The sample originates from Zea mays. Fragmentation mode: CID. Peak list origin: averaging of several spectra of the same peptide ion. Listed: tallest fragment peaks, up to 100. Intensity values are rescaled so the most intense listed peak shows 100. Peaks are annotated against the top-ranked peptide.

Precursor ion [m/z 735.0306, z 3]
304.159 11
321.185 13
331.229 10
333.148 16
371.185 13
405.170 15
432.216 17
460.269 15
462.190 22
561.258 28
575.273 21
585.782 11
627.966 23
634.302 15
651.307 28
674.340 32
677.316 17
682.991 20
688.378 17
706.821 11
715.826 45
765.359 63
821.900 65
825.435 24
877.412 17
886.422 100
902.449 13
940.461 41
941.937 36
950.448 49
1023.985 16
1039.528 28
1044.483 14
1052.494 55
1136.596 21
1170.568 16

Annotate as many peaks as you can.
331.229 y3 | 460.269 y4 | 688.378 y6 | 825.435 y7 | 940.461 y8 | 1039.528 y9 | 1170.568 y10 | 585.782 y10(2+) | 651.307 y11(2+) | 715.826 y12(2+) | 765.359 y13(2+) | 821.900 y14(2+) | 886.422 y15(2+) | 950.448 y16(2+) | 1023.985 y17(2+) | 682.991 y17(3+) | 1052.494 y18(2+) | 304.159 b3 | 432.216 b4 | 561.258 b5 | 674.340 b6 | 902.449 b8 | 706.821 y12-H2O(2+) | 877.412 y15-H2O(2+) | 941.937 y16-NH3(2+) | 333.148 internal GFQ | 371.185 internal QEL | 405.170 internal FQE | 462.190 internal GFQE

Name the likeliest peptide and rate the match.
* VGFQELVEMMVDHDIELAK, 0.99